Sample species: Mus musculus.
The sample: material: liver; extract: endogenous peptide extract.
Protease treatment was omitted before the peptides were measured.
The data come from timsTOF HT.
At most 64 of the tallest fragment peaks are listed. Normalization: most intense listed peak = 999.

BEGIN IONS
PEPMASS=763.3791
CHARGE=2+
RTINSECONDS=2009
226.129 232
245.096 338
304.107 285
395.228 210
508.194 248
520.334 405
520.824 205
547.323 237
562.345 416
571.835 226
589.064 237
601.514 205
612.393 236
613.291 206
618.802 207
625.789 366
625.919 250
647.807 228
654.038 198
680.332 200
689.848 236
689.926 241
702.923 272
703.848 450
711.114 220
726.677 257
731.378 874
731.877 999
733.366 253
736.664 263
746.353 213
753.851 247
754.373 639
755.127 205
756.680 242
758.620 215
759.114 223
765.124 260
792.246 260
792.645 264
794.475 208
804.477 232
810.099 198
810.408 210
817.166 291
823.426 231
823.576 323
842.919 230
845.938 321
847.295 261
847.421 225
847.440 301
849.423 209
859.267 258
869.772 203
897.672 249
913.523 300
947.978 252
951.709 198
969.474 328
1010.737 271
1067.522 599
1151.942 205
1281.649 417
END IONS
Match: PM(+15.99)TLGYWNTRGLT
How sure: 99%
Chemical formula: C68H104N18O20S | Calculated mass: 1524.7395 Da | Precursor error: +2.7 ppm | Explained intensity: 29% | Cleavages seen: 6 of 12 | Measured neutral mass: 1524.744 Da
Explained peaks:
* 245.096 = b2
* 395.228 = b4-CH4SO
* 547.323 = y5
* 618.802 = b10^2
* 703.848 = b12^2
* 731.378 = precursor-CH4SO^2
* 731.877 = precursor-CH4SO^2 iso1
* 754.373 = precursor-H2O^2
* 847.440 = y7
* 1067.522 = y9
* 1281.649 = y11